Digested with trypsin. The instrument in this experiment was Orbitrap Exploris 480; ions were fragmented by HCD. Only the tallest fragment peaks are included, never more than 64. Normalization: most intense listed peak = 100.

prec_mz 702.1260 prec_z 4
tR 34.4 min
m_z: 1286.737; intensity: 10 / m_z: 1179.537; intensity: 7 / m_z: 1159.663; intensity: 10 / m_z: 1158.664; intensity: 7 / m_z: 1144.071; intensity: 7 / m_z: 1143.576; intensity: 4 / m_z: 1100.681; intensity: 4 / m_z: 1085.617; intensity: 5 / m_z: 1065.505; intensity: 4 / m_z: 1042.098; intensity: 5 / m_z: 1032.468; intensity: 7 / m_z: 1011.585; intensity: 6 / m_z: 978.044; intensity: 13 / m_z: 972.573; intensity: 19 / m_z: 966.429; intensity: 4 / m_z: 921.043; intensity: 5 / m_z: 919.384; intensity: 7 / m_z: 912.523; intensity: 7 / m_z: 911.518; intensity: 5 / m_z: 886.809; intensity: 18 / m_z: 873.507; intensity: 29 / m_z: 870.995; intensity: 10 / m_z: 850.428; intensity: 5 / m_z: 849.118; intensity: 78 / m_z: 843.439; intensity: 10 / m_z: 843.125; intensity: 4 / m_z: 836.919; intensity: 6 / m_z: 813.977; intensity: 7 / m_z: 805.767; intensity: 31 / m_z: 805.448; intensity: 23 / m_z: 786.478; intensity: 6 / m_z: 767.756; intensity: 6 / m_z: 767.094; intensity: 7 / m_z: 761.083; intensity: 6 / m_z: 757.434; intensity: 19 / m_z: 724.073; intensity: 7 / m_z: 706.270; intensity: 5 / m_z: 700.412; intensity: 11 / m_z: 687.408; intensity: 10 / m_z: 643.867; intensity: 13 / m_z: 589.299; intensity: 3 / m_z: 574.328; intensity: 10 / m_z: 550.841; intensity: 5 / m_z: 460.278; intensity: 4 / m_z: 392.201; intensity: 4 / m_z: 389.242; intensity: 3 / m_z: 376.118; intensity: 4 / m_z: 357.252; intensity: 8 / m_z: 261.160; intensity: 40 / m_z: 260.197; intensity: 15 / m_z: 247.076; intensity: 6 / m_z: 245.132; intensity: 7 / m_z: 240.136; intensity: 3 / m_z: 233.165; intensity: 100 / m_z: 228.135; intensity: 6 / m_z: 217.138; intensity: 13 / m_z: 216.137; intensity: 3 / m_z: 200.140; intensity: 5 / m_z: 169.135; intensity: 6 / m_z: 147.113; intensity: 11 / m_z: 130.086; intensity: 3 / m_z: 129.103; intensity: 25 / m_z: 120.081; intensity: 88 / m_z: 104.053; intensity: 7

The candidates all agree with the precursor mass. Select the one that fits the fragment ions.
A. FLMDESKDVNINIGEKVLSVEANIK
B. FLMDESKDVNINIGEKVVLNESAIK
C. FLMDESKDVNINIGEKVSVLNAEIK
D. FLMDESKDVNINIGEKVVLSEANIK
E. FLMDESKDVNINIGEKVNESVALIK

C. b and y ions that find a matching peak: 25 for A, 24 for B, 29 for C, 25 for D and 24 for E.

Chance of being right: 0.99
Fragment ions:
- imm. M, 104.05
- imm. F, 120.08
- y1-H2O, 129.10
- y1-NH3, 130.09
- y1, 147.11
- int(NI-CO), 200.14
- int(SK), 216.14
- int(LM-CO), 217.14
- int(NI), 228.14
- a2, 233.17
- int(LM), 245.13
- int(MD), 247.08
- y2, 260.20
- b2, 261.16
- int(MDE), 376.12
- y3, 389.24
- b3, 392.20
- y4, 460.28
- y10²⁺, 550.84
- y5, 574.33
- y12²⁺, 643.87
- y6, 687.41
- y13²⁺, 700.41
- y20³⁺, 724.07
- y14²⁺, 757.43
- y21³⁺, 767.09
- y7, 786.48
- y15²⁺, 813.98
- y23³⁺, 849.12
- y16²⁺, 871.00
- y8, 873.51
- y24³⁺, 886.81
- y17-H2O²⁺, 911.52
- b8, 966.43
- y9, 972.57
- y18²⁺, 978.04
- y19²⁺, 1042.10
- b9, 1065.51
- y20²⁺, 1085.62
- y10, 1100.68
- b10, 1179.54
- y12, 1286.74